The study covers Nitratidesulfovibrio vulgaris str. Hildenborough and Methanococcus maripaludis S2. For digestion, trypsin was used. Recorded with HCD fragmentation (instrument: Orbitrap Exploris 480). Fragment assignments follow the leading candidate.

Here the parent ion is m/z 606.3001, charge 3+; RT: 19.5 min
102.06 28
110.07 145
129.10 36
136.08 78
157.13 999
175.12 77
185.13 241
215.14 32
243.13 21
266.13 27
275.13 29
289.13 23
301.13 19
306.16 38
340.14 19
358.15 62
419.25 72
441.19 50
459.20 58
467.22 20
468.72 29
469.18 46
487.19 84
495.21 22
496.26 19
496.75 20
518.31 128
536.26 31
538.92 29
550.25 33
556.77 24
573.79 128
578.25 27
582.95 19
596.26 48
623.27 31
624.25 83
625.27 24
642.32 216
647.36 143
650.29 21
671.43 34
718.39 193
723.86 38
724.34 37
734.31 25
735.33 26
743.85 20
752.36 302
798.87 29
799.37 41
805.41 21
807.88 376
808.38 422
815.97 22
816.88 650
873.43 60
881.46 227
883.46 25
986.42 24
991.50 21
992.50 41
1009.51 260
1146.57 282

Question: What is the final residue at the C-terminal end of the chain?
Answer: Arginine, R.

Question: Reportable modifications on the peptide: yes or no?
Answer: No.

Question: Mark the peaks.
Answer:
102.06: imm. E
110.07: imm. H
136.08: imm. Y
157.13: a2
175.12: y1
185.13: b2
215.14: internal IE-CO
243.13: internal IE
266.13: internal HQ
275.13: internal HH
289.13: y2-NH3
301.13: internal YH
306.16: y2
358.15: internal GYH
419.25: y3
468.72: b8 2+
487.19: internal EGYH
495.21: internal GYHH
496.26: y8-H2O 2+
496.75: y8-H2O 2+ M+1
518.31: y4
550.25: b9 2+
573.79: y9 2+
642.32: y10 2+
647.36: y5
650.29: b11 2+
718.39: y6
723.86: y11 2+
743.85: y12-NH3 2+
752.36: y12 2+
807.88: y13-H2O 2+
808.38: b7
816.88: y13 2+
873.43: y14 2+
881.46: y7
991.50: y8-H2O
992.50: y8-NH3
1009.51: y8
1146.57: y9

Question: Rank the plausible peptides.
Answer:
1. AIEGYHHQYAEVIMR	0.99